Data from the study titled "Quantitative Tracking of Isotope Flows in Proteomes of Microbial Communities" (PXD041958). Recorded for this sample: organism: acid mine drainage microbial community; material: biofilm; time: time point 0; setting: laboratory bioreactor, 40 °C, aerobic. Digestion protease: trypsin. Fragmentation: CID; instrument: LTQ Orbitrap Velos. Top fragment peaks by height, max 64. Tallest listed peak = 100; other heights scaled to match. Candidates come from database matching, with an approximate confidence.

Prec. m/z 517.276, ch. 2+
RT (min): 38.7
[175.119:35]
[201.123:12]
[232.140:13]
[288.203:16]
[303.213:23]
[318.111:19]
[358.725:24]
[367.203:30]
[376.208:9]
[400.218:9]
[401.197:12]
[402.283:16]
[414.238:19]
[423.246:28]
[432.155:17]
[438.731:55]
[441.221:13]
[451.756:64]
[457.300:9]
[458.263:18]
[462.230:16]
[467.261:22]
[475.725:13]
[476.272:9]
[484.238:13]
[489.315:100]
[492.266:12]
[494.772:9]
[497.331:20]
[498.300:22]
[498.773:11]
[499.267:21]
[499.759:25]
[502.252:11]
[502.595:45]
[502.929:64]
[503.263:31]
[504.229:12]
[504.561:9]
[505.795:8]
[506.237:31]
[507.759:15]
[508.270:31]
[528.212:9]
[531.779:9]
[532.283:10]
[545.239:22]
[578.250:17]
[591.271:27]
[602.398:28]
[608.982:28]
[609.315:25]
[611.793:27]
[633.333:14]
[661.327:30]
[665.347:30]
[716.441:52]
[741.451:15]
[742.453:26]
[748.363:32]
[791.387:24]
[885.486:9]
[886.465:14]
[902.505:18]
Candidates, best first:
1. MGENISVKR (0.99)
Modified residues: none
Calculated monoisotopic mass: 1032.5386 Da
Explained intensity: 35%
Cleavages seen: 8 of 8
Measured neutral mass: 1032.537 Da
Matched peaks: 489.32 y4 | 451.76 y8++ | 716.44 y6 | 175.12 y1 | 508.27 precursor-H2O++ | 423.25 y7++ | 602.40 y5 | 358.73 y6++ | 303.21 y2 | 545.24 b5 | 414.24 y7-H2O++ | 318.11 b3 | 902.51 y8 | 432.16 b4 | 402.28 y3 | 885.49 y8-NH3 | 528.21 b5-NH3